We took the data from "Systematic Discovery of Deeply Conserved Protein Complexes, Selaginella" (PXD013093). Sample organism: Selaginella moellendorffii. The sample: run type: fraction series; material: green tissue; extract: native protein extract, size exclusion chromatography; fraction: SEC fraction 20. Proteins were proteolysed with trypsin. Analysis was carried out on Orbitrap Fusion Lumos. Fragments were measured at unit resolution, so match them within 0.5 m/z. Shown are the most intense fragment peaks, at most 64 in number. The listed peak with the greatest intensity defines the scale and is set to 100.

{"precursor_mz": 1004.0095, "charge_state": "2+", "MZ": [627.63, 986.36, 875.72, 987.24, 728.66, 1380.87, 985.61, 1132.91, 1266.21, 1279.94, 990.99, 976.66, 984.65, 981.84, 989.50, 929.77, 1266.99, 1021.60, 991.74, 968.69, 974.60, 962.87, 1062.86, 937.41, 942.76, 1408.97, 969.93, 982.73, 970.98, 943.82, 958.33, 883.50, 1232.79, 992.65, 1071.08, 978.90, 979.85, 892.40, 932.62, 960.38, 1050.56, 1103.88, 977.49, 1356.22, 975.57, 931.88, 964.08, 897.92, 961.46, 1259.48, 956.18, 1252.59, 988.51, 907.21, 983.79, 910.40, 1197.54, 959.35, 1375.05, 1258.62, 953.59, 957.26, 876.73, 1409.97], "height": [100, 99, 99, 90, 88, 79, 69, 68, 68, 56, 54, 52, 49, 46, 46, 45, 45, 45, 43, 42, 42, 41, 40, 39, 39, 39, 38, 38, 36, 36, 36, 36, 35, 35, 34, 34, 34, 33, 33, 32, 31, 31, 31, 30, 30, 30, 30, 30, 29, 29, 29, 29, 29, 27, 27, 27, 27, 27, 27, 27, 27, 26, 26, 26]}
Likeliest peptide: DELQLSW[Dioxidation]EVFTPLLER (tentative)
Neutral mass: 2006.004 Da
Fragment matches:
627.63	y5
728.66	y6
875.72	y7
1103.88	y9
1408.97	y11
1380.87	b11
876.73	y7 isotope
1409.97	y11 isotope